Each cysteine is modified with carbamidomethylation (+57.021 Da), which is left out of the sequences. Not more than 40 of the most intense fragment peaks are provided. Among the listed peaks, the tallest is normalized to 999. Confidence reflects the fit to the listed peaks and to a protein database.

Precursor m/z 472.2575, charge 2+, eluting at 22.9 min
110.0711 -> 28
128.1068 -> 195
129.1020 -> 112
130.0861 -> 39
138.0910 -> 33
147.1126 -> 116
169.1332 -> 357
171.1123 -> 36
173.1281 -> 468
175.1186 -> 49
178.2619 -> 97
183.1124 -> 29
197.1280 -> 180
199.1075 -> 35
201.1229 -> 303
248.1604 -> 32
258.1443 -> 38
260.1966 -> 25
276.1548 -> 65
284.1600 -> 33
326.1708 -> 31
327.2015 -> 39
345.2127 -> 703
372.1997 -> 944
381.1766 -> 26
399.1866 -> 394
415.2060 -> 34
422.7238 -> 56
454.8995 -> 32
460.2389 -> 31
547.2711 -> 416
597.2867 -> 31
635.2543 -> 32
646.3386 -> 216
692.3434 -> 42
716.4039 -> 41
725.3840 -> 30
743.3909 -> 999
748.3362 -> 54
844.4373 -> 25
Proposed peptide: VTPVSDPTK
Chance of being right: 0.99
Not ruled out: none found
Modifications: none
Elemental formula: C41H70N10O15
Monoisotopic mass: 942.5022 Da
Mass error: -1.9 ppm
Backbone bonds with an ion: 8 of 8
Observed mass: 942.500 Da
Peak assignments: 147.11 y1 | 248.16 y2 | 345.21 y3 | 460.24 y4 | 547.27 y5 | 646.34 y6 | 743.39 y7 | 372.20 y7++ | 844.44 y8 | 422.72 y8++ | 201.12 b2 | 129.10 y1-H2O | 130.09 y1-NH3 | 327.20 y3-H2O | 725.38 y7-H2O | 183.11 b2-H2O | 173.13 a2 | 169.13 int PV-CO | 171.11 int TP-CO | 197.13 int PV | 199.11 int TP | 284.16 int PVS | 399.19 int PVSD | 597.29 int PVSDPT

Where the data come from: Recorded for this sample: organism: Papio (baboon). Proteins were digested with trypsin. The instrument was Orbitrap Fusion Lumos, and the fragmentation method was HCD.